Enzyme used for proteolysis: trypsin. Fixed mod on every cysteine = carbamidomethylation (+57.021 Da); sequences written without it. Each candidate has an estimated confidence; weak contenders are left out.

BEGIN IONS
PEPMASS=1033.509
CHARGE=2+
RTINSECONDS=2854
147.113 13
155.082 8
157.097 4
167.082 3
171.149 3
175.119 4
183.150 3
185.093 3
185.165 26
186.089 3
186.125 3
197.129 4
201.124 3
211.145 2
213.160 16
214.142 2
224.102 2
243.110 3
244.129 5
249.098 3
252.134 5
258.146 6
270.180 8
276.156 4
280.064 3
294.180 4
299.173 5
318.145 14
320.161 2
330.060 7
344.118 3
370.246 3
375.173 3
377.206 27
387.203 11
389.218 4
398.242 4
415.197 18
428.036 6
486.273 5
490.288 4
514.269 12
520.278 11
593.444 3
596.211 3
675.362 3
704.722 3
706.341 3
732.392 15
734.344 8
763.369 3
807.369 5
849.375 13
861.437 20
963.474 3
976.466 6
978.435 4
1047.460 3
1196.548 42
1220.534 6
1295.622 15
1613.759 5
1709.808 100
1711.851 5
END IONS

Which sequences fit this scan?
#1 LVGSPPGYVGYDEGGQLTEK (prob. 99%)

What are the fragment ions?
1709.808 y16+, 1196.548 y11+, 377.206 y3+, 185.165 a2+, 861.437 y8+, 415.197 internal-PPGY, 213.160 b2+, 732.392 y7+, 1295.622 y12+, 318.145 internal-PGY, 147.113 y1+, 514.269 internal-PPGYV, 155.082 internal-PG, 270.180 b3+, 976.466 y9+, 258.146 y2-H2O+, 252.134 internal-PPG, 299.173 internal-GQL, 244.129 internal-VGS, 490.288 y4+, 157.097 internal-VG, 276.156 y2+, 675.362 y6+, 243.110 internal-GGQ, 185.093 internal-SP, 167.082 internal-SP-H2O, 186.089 internal-GQ, 320.161 internal-GYV

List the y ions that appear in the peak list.
y1, y2, y3, y4, y6, y7, y8, y9, y11, y12 and y16.

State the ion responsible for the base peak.
The ion at m/z 1709.808 is y16+, corresponding to the last 16 residues (PPGYVGYDEGGQLTEK), charge 1+.

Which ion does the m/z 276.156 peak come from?
m/z 276.156 is assigned as y2+, that is, the last 2 residues (EK), charge 1+.